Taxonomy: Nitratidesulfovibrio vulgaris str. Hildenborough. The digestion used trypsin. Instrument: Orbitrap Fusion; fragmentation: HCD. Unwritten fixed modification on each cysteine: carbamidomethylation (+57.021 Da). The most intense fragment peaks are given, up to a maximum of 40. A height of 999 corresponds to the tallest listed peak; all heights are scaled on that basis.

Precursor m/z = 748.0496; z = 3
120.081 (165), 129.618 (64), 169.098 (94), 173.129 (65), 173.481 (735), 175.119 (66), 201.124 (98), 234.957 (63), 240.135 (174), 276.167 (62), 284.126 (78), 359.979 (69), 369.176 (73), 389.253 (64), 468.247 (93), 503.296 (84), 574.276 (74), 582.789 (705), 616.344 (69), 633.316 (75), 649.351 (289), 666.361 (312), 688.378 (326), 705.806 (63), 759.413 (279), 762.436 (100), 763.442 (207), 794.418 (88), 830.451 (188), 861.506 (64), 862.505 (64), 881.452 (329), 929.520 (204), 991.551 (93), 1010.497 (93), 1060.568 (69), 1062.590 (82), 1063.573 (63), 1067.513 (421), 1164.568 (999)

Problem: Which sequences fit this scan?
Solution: VGFTLGTTSLTPGESQYNLTR
Estimated confidence: very strong, 99%
Close rivals: none

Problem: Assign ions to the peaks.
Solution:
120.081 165 immonium F
129.618 64 n/a
169.098 94 n/a
173.129 65 int(SL-CO)
173.481 735 n/a
175.119 66 y1
201.124 98 int(SL)
234.957 63 n/a
240.135 174 n/a
276.167 62 y2
284.126 78 int(PGE)
359.979 69 n/a
369.176 73 n/a
389.253 64 y3
468.247 93 n/a
503.296 84 y4
574.276 74 y10-NH3^2
582.789 705 y10^2
616.344 69 n/a
633.316 75 y11^2
649.351 289 n/a
666.361 312 y5
688.378 326 n/a
705.806 63 n/a
759.413 279 b8-H2O
762.436 100 n/a
763.442 207 n/a
794.418 88 y6
830.451 188 n/a
861.506 64 n/a
862.505 64 n/a
881.452 329 y7
929.520 204 n/a
991.551 93 n/a
1010.497 93 y8
1060.568 69 b11-H2O
1062.590 82 n/a
1063.573 63 n/a
1067.513 421 y9
1164.568 999 y10

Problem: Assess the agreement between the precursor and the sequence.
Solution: Expected m/z 748.0499; deviation -0.3 ppm.

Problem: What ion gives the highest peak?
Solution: The ion y10 accounts for m/z 1164.568: the last 10 residues (PGESQYNLTR), charge 1+.

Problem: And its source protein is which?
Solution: Membrane protein insertase YidC (yidC, Q72D53), residues 196 to 216.